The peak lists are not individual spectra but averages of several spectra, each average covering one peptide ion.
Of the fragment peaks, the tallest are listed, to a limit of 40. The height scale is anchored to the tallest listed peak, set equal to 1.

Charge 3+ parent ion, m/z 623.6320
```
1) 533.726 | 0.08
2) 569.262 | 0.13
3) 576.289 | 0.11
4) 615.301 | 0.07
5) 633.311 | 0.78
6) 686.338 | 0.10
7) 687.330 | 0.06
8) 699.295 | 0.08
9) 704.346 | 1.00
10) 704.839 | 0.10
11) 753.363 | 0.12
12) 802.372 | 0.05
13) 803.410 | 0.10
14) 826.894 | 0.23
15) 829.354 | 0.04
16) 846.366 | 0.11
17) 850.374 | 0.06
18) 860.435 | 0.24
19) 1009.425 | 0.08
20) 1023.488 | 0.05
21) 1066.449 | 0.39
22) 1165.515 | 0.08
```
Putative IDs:
  SEFPHTFYGVAGTQAEK: almost certain
PTMs: none; Chemical formula: C85H121N21O27; Monoisotopic mass: 1867.8741 Da
Assigned peaks:
```
1) 533.726 | 0.08 (b9++)
2) 569.262 | 0.13 (n/a)
3) 576.289 | 0.11 (y5+)
4) 615.301 | 0.07 (y6-H2O+)
5) 633.311 | 0.78 (y6+)
6) 686.338 | 0.10 (y7-H2O+)
7) 687.330 | 0.06 (y7-H2O+ 13C)
8) 699.295 | 0.08 (b6+)
9) 704.346 | 1.00 (y7+)
10) 704.839 | 0.10 (y13++)
11) 753.363 | 0.12 (y14++)
12) 802.372 | 0.05 (n/a)
13) 803.410 | 0.10 (y8+)
14) 826.894 | 0.23 (y15++)
15) 829.354 | 0.04 (n/a)
16) 846.366 | 0.11 (b7+)
17) 850.374 | 0.06 (n/a)
18) 860.435 | 0.24 (y9+)
19) 1009.425 | 0.08 (b8+)
20) 1023.488 | 0.05 (y10+)
21) 1066.449 | 0.39 (b9+)
22) 1165.515 | 0.08 (b10+)
```

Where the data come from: organism=Zea mays. These are CID spectra.